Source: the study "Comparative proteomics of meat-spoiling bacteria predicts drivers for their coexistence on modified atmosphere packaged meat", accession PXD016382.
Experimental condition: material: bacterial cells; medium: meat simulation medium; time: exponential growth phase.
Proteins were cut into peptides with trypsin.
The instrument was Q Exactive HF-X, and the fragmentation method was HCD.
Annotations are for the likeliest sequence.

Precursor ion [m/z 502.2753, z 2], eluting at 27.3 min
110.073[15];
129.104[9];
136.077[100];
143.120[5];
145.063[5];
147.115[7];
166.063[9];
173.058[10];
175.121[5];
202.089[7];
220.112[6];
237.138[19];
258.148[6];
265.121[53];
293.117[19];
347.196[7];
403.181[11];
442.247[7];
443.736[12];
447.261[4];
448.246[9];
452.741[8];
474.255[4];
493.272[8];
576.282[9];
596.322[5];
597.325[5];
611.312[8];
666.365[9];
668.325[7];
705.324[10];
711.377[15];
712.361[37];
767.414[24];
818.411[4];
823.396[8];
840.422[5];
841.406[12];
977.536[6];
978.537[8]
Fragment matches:
H immonium: 110.073
Y immonium: 136.077
y1: 175.121
b2: 237.138
y7-H2O²⁺: 443.736
y7²⁺: 452.741
precursor-H2O²⁺: 493.272
y5: 666.365
y6: 767.414
Candidate: VHTSYLQR (confident, 98%)
Calculated monoisotopic mass: 1002.5247 Da | Intensity explained: 38% | Backbone bonds with an ion: 4 of 7 | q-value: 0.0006